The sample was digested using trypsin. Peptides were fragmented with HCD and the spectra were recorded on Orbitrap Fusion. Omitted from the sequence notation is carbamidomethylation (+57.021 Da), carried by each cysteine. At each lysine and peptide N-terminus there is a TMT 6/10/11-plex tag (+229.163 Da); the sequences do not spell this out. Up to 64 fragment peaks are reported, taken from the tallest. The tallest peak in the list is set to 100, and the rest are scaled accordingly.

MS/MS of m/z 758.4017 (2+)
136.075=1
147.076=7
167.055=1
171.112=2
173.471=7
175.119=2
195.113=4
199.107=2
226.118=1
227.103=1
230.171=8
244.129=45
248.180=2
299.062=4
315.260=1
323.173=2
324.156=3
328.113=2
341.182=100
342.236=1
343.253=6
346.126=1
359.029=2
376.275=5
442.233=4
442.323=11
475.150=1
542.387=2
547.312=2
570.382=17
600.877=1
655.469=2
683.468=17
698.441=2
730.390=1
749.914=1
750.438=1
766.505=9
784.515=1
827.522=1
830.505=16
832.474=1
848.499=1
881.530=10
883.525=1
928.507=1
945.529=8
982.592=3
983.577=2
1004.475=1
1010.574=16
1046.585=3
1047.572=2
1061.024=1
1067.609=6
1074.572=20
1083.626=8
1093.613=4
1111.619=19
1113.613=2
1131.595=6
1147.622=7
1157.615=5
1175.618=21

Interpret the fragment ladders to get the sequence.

Neutral precursor mass: 1514.789 Da, from m/z 758.4017 at charge 2+.

y series | from C-terminus | start H2O + H+ (19.018):
y1 147.076: +128.058 = Q
y2 244.129: +97.053 = P
y3 341.182: +97.053 = P
y4 442.233: +101.051 = T
Gap from the last y ion to MH+: 1073.56 = a stretch of undetermined residues

The b series is read from the N-terminus and starts from a proton (1.007):
b1 343.253: +342.246 = L/I with the terminal +229.16
b2 442.323: +99.070 = V
b3 570.382: +128.059 = Q
b4 683.468: +113.086 = L/I
b5 830.505: +147.037 = M(+15.99)
b6 945.529: +115.024 = a gap consistent with D
b7 1074.572: +129.043 = E
b8 1175.618: +101.046 = T
From the last b ion to the whole peptide (MH+, less water): 322.17 = a stretch of undetermined residues

Combined: LVQLM[Oxidation](115.024 Da)ETPPQ. These steps give only the mass of each gap. L is written for L/I.

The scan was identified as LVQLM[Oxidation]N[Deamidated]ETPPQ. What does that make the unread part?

N[Deamidated] accounts for the 115.024 gap (calc. 115.027).
The whole peptide comes to 1514.785 Da, against 1514.789 measured.

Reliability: 99%
Ions assigned: y3+ at 341.182 | y2+ at 244.129 | b8+ at 1175.618 | b7+ at 1074.572 | b8-CH4SO+ at 1111.619 | b4+ at 683.468 | b3+ at 570.382 | b5+ at 830.505 | b7-CH4SO+ at 1010.574 | b2+ at 442.323 | b6-CH4SO+ at 881.530 | b5-CH4SO+ at 766.505 | b6+ at 945.529 | intact tag at 230.171 | a8+ at 1147.622 | y1+ at 147.076 | b1+ at 343.253 | b8-H2O+ at 1157.615 | PP internal at 195.113 | y4+ at 442.233 | y3-NH3+ at 324.156 | TP internal at 199.107 | TP-CO internal at 171.112 | a3+ at 542.387 | a4+ at 655.469 | N[Deamidated]ET-H2O internal at 328.113 | y3-H2O+ at 323.173 | a1+ at 315.260 | y2-NH3+ at 227.103 | y2-H2O+ at 226.118 | N[Deamidated]ET internal at 346.126 | b6-NH3+ at 928.507